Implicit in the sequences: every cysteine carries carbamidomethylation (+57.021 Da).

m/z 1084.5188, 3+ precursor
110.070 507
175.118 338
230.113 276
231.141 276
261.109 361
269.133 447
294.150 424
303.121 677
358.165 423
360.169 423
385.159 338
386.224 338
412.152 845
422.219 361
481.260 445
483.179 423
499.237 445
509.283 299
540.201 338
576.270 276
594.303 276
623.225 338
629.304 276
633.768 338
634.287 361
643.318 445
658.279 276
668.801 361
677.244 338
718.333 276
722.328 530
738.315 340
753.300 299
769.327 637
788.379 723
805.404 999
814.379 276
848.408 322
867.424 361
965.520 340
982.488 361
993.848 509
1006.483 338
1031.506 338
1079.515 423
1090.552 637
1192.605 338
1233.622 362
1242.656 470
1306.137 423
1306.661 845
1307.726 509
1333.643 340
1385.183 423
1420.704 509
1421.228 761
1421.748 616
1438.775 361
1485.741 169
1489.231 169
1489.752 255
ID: NCHAGTQVFLCSLFAPVCLDRPIYPCR [0.90]
Calculated mass: 3250.5297 Da
Cleavages seen: 11 of 26
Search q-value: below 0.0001
Taxon: Homo sapiens
Neutral mass: 3250.535 Da
Annotation:
m/z 175.118: y1
m/z 805.404: y6
m/z 481.260: y7^2+
m/z 982.488: y16^2+
m/z 1192.605: y19^2+
m/z 1306.137: y21^2+
m/z 1385.183: y23^2+
m/z 1420.704: y24^2+
m/z 1489.231: y25^2+
m/z 483.179: b4
m/z 540.201: b5
m/z 385.159: b7^2+
m/z 788.379: y6-17
m/z 1233.622: y20-17^2+
m/z 623.225: b6-18
m/z 1079.515: b19-18^2+
m/z 230.113: int(AGT)
m/z 110.070: immonium H

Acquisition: The sample comes from Homo sapiens. Sample details: material: induced pluripotent stem cells; strain: 32R1-P32. Protein cleavage by trypsin. Run on TripleTOF 5600.